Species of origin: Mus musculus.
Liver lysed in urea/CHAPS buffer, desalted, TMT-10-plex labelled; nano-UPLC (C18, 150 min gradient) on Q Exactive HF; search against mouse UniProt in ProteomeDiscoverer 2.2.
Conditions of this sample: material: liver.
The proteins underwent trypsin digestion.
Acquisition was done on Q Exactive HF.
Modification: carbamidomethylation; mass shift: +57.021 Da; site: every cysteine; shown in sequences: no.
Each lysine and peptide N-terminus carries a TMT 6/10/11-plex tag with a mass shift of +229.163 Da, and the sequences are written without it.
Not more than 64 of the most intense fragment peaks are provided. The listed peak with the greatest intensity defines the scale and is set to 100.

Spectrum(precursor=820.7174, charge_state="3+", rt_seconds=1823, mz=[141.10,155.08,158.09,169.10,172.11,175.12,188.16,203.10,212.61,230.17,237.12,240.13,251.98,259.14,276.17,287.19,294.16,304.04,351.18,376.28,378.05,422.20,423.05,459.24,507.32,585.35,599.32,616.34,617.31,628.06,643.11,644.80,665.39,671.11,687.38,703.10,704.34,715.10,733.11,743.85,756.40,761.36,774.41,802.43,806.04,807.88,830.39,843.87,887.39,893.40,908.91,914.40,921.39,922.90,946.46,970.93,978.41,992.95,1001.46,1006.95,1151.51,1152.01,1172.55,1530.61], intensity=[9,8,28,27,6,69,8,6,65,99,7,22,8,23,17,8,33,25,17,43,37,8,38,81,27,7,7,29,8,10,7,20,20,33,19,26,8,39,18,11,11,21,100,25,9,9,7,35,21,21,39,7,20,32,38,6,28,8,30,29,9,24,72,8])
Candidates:
  GGDTGSGCGPGRPEGDSAPAATTR, near certain, 99%
Modified residues: only the fixed ones
Calculated monoisotopic mass: 2459.1298 Da
Backbone bonds with an ion: 15 of 23
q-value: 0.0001
From protein: VCP nuclear cofactor family member 1 (Vcf1, A2A6P4)
Organism: Mus musculus
Order taken from the database: G2-D3, T4-G5, P10-R12, P13-E14, G15-D16, P19-A20, A21-T22
Fragment matches:
141.10,AP-28 internal
155.08,GP internal
158.09,y1-17
169.10,AP internal
175.12,y1
203.10,TT internal
230.17,whole tag
240.13,APA internal
259.14,y2-17
276.17,y2
287.19,b1
459.24,b3
599.32,y6-17
616.34,y6
617.31,b5
644.80,b12^2
687.38,y7
704.34,b6
756.40,y8-18
761.36,b7
774.41,y8
843.87,b16^2
887.39,b17^2
893.40,a8
921.39,b8
922.90,b18^2
946.46,y10
978.41,b9
992.95,y21-17^2
1001.46,y21^2
1006.95,b20^2
1172.55,y12